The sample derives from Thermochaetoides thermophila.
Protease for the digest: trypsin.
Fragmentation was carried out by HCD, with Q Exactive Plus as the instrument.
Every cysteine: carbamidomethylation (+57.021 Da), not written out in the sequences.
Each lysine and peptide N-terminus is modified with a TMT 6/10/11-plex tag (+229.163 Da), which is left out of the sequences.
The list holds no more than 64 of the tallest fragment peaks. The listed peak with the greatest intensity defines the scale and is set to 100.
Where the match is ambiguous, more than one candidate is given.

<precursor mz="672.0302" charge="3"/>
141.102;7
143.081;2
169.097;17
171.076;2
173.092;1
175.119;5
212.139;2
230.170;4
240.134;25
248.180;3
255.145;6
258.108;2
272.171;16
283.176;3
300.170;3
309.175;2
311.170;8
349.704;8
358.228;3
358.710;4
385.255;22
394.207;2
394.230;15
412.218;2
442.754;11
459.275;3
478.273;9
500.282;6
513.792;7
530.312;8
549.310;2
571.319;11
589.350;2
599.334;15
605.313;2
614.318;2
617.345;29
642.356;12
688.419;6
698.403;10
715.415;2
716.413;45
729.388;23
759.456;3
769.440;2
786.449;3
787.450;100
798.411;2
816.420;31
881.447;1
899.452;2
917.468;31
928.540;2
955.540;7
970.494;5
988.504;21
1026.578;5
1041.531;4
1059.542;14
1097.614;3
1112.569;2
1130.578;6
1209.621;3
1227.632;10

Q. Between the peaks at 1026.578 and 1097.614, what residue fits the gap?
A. Subtraction gives 71.036, which matches the residue mass of alanine (A) (71.037).

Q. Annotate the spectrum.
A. 175.12 -> y1 +R, 272.17 -> y2 +P, 385.26 -> y3 +I, 500.28 -> y4 +D, 571.32 -> y5 +A, 642.36 -> y6 +A, 729.39 -> y7 +S, 816.42 -> y8 +S, 917.47 -> y9 +T, 988.50 -> y10 +A, 1059.54 -> y11 +A, 1130.58 -> y12 +A, 1227.63 -> y13 +P, 614.32 -> y13 2+, 358.23 -> b1 +Q, 459.28 -> b2 +T, 530.31 -> b3 +A, 617.35 -> b4 +S, 716.41 -> b5 +V, 787.45 -> b6 +A, 955.54 -> b8 +PA, 1026.58 -> b9 +A, 1097.61 -> b10 +A, 255.15 -> y2-NH3, 798.41 -> y8-H2O, 899.45 -> y9-H2O, 970.49 -> y10-H2O, 1041.53 -> y11-H2O, 1112.57 -> y12-H2O, 1209.62 -> y13-H2O, 605.31 -> y13-H2O 2+, 599.33 -> b4-H2O, 698.40 -> b5-H2O, 769.44 -> b6-H2O, 589.35 -> a4, 688.42 -> a5, 759.46 -> a6, 141.10 -> int(AP-CO), 143.08 -> int(AA), 169.10 -> int(AP), 173.09 -> int(TA), 240.13 -> int(APA), 258.11 -> int(AAD), 311.17 -> int(APAA), 412.22 -> int(PAAAT), 230.17 -> cleaved tag

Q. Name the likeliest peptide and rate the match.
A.
#1 QTASVAPAAATSSAADIPR | firm

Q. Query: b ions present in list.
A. b1, b2, b3, b4, b5, b6, b8, b9 and b10.

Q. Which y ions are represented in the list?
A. y1, y2, y3, y4, y5, y6, y7, y8, y9, y10, y11, y12 and y13.

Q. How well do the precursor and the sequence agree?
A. That is an error of -0.3 ppm, since the calculated m/z is 672.0304.

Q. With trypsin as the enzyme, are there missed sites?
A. The peptide contains none.